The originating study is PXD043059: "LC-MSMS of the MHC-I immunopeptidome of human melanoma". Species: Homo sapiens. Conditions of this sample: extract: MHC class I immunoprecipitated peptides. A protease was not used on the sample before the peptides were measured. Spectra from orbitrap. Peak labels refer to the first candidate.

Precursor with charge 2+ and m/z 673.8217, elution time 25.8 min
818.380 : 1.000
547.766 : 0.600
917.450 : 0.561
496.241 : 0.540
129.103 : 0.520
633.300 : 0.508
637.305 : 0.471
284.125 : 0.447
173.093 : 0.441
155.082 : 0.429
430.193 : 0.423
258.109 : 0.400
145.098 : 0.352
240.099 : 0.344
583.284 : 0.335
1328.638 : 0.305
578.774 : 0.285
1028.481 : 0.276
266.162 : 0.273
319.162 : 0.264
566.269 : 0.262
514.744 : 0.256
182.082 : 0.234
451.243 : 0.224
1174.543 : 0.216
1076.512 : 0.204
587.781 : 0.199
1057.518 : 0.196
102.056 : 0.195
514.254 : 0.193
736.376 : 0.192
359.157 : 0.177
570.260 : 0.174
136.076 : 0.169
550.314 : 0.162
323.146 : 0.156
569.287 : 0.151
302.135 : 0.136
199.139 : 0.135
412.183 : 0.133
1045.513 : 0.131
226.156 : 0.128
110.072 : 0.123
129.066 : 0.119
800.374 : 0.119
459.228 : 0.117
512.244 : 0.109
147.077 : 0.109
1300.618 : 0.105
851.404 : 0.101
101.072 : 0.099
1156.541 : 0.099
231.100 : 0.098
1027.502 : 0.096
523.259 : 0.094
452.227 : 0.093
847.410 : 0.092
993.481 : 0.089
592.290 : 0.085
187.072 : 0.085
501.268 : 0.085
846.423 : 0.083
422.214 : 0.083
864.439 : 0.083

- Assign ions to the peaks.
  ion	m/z
imm Q	101.072
imm E	102.056
imm H	110.072
imm Y	136.076
a2+	145.098
b2-H2O+	155.082
b2+	173.093
y1+	182.082
int. DA	187.072
int. TE	231.100
int. EQ-H2O	240.099
int. EQ	258.109
int. HK	266.162
b3-H2O+	284.125
b3+	302.135
int. GQH	323.146
int. TEQ	359.157
b4-H2O+	412.183
int. VGQH	422.214
b4+	430.193
int. GQHK	451.243
int. HKDA	452.227
y8++	459.228
y4+	496.241
y9-H2O++	514.254
y9-NH3++	514.744
y9++	523.259
b10++	547.766
y10-H2O++	578.774
b11++	583.284
y10++	587.781
y5+	633.300
y7-H2O+	800.374
y7+	818.380
b8+	851.404
y8+	917.450
y9-H2O+	1027.502
y9-NH3+	1028.481
y9+	1045.513
b10-H2O+	1076.512
y10-H2O+	1156.541
y10+	1174.543

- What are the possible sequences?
  #1 ATEQVGQHKDAY (firm)

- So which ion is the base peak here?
  What appears at m/z 818.380 is y7+, namely the last 7 residues (GQHKDAY), charge 1+.

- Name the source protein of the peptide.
  Apoptosis inhibitor 5 (API5, Q9BZZ5), residues 17 to 28.

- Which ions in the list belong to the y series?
  y1, y4, y5, y7, y8, y9 and y10.